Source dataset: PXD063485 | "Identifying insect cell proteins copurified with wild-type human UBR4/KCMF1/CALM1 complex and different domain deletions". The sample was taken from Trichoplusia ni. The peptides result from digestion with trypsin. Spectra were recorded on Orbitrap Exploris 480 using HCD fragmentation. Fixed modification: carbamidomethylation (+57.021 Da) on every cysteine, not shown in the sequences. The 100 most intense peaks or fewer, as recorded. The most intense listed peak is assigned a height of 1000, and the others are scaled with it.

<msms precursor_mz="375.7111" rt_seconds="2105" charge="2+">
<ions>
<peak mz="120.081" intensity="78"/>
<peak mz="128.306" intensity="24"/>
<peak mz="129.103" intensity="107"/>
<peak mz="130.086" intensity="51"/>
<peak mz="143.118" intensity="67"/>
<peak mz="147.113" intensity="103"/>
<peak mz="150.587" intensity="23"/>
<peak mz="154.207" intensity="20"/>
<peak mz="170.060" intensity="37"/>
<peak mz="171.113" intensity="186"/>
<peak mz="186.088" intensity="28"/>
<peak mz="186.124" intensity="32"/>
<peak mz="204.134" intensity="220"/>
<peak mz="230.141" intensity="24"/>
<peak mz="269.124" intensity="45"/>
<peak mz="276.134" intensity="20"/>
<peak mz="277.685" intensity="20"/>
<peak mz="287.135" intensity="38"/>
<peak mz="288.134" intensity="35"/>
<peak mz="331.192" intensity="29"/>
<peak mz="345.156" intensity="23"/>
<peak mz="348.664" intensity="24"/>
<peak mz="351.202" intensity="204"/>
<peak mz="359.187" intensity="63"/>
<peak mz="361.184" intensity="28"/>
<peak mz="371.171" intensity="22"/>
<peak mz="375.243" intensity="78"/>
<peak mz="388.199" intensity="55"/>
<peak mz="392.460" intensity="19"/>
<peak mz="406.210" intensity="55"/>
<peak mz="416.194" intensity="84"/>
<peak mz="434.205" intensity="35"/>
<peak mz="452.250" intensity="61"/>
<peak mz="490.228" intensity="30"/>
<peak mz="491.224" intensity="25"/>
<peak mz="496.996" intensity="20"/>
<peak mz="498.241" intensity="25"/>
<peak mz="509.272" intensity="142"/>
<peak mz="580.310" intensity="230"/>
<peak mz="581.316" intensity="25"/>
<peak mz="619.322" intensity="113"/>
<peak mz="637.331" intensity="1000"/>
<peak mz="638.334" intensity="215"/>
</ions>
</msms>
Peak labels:
y1: 147.113
y2: 204.134
y3: 351.202
y4: 452.250
y5: 509.272
y6: 580.310
y7: 637.331
b2: 171.113
y1-H2O: 129.103
y1-NH3: 130.086
y2-H2O: 186.124
y7-H2O: 619.322
a2: 143.118
int(GAG): 186.088
int(GAGT): 287.135
immonium F: 120.081
y6 13C: 581.316
y7 13C: 638.334
Peptide candidates:
* IGAGTFGK (0.99)
Modified residues: none
Chemical formula: C34H55N9O10
Monoisotopic mass: 749.4072 Da
Precursor mass error: +0.6 ppm
From protein: Uncharacterized protein LOC113493354 isoform X1 (LOC113493354, A0A7E5VFM0)
Protein positions: 1317-1324
Protein's organism: Trichoplusia ni
Order not fixed by the main ion series: none